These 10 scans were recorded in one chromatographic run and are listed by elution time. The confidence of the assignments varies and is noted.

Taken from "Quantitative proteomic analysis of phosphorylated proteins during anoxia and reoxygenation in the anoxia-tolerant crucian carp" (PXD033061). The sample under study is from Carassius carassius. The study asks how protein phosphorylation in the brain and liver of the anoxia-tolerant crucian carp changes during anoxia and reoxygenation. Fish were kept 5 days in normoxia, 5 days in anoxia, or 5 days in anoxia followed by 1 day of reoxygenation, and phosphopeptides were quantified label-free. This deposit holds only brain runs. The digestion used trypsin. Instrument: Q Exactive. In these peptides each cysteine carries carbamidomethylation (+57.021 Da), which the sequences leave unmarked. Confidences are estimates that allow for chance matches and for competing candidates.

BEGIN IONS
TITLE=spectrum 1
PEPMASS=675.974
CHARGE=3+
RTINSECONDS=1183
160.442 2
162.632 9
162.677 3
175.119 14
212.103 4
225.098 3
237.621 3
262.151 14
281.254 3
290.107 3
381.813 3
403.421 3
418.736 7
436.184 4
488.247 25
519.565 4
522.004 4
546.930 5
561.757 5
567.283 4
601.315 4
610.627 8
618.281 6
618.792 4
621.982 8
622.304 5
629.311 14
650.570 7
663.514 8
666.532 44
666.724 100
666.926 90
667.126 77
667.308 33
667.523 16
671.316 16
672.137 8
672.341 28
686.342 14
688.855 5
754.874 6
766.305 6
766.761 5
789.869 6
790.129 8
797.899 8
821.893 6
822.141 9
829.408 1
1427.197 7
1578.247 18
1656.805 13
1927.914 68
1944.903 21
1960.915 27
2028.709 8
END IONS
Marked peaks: 175.119 y1+ +R; 262.151 y2+ +S; 488.247 y4+ +PE; 671.316 b6+; 629.311 b11++; 686.342 b12++ +N; 797.899 y14-H3PO4++
Interpretation: VSM[+15.9949]SHITTLRDNS[+79.9663]PESR
Est. probability: 80%
Runners-up: VSM[+15.9949]SHIT[+79.9663]TLRDNSPESR (confidence 5%); VSM[+15.9949]SHITT[+79.9663]LRDNSPESR (confidence 5%)
The fragments leave the site open.

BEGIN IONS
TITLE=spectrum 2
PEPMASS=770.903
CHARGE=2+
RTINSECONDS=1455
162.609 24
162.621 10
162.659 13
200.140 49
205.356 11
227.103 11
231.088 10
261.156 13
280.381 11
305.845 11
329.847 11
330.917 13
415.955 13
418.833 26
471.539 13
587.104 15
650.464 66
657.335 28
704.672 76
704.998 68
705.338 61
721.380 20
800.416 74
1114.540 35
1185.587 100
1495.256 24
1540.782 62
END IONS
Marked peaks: 261.156 y2+ +NK; 800.416 y7+; 1114.540 y10+ +ENA; 1185.587 y11+ +A; 657.335 y12++ +K; 200.140 a2+
Interpretation: NLKAENAPEVDVNK
Est. probability: 90%

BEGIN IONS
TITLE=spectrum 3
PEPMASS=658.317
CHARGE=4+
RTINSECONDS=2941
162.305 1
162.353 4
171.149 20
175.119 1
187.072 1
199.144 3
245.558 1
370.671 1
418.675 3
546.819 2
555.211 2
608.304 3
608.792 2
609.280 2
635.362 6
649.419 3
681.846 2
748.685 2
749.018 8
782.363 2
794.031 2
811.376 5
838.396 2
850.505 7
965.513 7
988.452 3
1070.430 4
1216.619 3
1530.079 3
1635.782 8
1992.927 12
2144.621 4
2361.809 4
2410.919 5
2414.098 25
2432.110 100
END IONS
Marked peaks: 175.119 y1+ +R; 635.362 y5+; 965.513 y8+ +DSK; 608.304 y10++ +SY; 681.846 y11++ +F; 1635.782 y14+ +SGE; 1992.927 y17+ +DLE; 748.685 y20+++ +GGH; 782.363 y21+++ +T; 2432.110 y22+ +S; 811.376 y22+++; 199.144 b2+ +VV; 988.452 y17-NH3++; 2414.098 y22-H2O+; 171.149 a2+; 187.072 int. GE
Interpretation: VVSTGGHDLESGEFSYDSKANKFR
Est. probability: 90%

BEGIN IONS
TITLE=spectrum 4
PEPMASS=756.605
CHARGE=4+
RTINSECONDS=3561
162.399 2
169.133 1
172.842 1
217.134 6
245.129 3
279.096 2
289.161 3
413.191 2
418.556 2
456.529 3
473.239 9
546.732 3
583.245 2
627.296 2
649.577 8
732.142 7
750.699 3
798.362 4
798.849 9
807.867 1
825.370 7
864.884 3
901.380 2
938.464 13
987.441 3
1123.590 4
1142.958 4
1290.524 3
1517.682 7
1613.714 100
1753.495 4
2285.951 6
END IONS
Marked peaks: 627.296 y5+; 1613.714 y14+; 864.884 y15++ +D; 825.370 b7+; 413.191 b7++; 938.464 b8+ +L; 798.362 y14-H2O++; 798.849 y14-NH3++; 217.134 int. PF-CO; 245.129 int. PF; 473.239 int. PFLD
Interpretation: LHSTEQELPFLDPPASSLCHHHDNNK
Est. probability: 60%

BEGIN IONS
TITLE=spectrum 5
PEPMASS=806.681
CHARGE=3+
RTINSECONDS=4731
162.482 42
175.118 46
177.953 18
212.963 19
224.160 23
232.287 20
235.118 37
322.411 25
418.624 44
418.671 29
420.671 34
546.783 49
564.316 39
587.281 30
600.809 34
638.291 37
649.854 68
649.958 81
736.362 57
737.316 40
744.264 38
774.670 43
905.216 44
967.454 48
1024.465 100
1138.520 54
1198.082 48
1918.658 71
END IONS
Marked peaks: 175.118 y1+ +R; 564.316 y4+ +EFI; 736.362 y6+ +GD; 967.454 y9+ +GSS; 1024.465 y10+ +G; 1138.520 y12+ +GG; 235.118 b2+ +HP
Interpretation: HPFLS[+79.9663]QSSTGASGGGGSSGDEFIR
Est. probability: 35%
Runners-up: HPFLSQS[+79.9663]STGASGGGGSSGDEFIR (confidence 20%); HPFLSQSS[+79.9663]TGASGGGGSSGDEFIR (confidence 15%); HPFLSQSST[+79.9663]GASGGGGSSGDEFIR (confidence 10%)
The fragments leave the site open.

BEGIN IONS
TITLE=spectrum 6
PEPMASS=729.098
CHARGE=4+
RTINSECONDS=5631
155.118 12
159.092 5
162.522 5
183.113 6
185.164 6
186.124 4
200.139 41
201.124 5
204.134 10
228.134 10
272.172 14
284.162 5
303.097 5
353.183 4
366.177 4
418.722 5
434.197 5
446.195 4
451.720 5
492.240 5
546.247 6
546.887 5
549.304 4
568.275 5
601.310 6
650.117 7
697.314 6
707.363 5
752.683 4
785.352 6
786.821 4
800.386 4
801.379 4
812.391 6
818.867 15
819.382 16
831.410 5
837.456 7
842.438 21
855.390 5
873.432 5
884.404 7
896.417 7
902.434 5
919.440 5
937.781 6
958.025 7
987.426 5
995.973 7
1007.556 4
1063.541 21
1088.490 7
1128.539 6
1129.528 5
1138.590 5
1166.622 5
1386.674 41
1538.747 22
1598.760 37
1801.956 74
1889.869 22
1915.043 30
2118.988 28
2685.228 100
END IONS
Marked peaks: 204.134 y2+ +GK; 549.304 y5+ +MTI; 1063.541 y10+; 1386.674 y12+ +WH; 1598.760 y14+ +PD; 2118.988 y18+; 752.683 y19+++ +H; 819.382 y21+++ +SL; 228.134 b2+ +NL; 186.124 y2-H2O+; 201.124 y4-NH3++; 855.390 y15-H2O++; 200.139 a2+; 366.177 int. HEV; 159.092 imm. W
Interpretation: NLTESLHEVYEPDWHGKDDVMTIGK
Est. probability: 90%

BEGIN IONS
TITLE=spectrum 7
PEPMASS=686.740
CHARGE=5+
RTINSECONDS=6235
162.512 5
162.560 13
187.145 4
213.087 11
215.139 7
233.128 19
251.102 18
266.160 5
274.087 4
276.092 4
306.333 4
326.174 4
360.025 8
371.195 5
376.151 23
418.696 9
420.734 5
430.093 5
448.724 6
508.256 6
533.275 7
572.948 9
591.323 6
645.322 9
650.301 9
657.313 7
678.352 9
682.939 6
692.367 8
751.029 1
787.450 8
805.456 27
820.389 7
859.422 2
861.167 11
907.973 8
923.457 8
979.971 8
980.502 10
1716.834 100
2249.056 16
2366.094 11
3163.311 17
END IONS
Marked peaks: 508.256 y4+; 448.724 y7++ +M[+15.9949]QL; 1716.834 y14+; 572.948 y14+++; 979.971 y16++ +LE; 266.160 b2+ +KH; 692.367 b6+; 805.456 b7+ +L; 787.450 b7-H2O+; 371.195 int. GALE; 376.151 int. PYD
Interpretation: KHTLPDLPYDYGALEPHICAEIM[+15.9949]QLHHSK
Est. probability: 90%

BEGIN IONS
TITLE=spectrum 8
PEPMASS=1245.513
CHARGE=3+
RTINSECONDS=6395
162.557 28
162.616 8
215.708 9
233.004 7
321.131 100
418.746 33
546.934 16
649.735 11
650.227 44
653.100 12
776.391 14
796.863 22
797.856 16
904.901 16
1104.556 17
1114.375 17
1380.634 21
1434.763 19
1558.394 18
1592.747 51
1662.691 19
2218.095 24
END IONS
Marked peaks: 776.391 y6+; 1380.634 y11+; 796.863 y13++ +PD; 904.901 y15++ +TD
Interpretation: AAAGQS[+79.9663]VSVSVDDGGDDWETDPDFENDVSEKEQR
Est. probability: 20%
Runners-up: AAAGQSVS[+79.9663]VSVDDGGDDWETDPDFENDVSEKEQR (confidence 20%); AAAGQSVSVS[+79.9663]VDDGGDDWETDPDFENDVSEKEQR (confidence 20%)
The fragments leave the site open.

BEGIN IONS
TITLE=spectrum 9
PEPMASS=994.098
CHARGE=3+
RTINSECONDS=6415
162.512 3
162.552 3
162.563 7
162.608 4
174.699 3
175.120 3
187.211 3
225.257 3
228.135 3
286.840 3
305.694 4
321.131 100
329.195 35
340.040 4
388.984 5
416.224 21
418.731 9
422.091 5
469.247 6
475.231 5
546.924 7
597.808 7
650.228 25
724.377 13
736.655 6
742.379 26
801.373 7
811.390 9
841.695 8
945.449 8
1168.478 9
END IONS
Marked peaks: 175.120 y1+ +R; 329.195 y3+ +PG; 416.224 y4+ +S; 228.135 b3+ +GAV; 724.377 y8-H2O+
Interpretation: GAVPTSVSFGSTGDSPESFSSSS[+79.9663]PSAASPGR
Est. probability: 30%
Runners-up: GAVPTSVSFGSTGDSPESFSSS[+79.9663]SPSAASPGR (confidence 5%)
The fragments leave the site open.

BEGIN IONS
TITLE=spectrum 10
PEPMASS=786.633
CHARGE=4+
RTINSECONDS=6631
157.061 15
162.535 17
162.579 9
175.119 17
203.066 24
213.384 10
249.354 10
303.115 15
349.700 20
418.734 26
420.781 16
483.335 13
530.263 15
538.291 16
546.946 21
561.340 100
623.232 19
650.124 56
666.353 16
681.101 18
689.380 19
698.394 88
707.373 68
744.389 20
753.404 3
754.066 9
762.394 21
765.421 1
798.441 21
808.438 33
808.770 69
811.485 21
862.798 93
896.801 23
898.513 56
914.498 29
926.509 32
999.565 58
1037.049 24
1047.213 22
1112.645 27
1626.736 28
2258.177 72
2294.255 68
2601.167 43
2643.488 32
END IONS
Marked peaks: 175.119 y1+ +R; 561.340 y5+; 698.394 y6+ +H; 349.700 y6++; 811.485 y7+ +L; 898.513 y8+ +S; 999.565 y9+ +T; 1112.645 y10+ +L; 798.441 y14++; 926.509 y16++ +KQ; 689.380 y18+++ +TI; 2294.255 y20+ +LD; 765.421 y20+++; 808.438 y21+++ +E; 862.798 y22+++ +Y; 203.066 b2+ +SD; 623.232 b6-H3PO4+; 808.770 y21+++ isotope
Interpretation: SDSS[+79.9663]TYELDTIKQHQAFLTSLHSSVLR
Est. probability: 35%
Runners-up: SDS[+79.9663]STYELDTIKQHQAFLTSLHSSVLR (confidence 35%); SDSST[+79.9663]YELDTIKQHQAFLTSLHSSVLR (confidence 20%); SDSSTYELDT[+79.9663]IKQHQAFLTSLHSSVLR (confidence 5%)
The fragments leave the site open.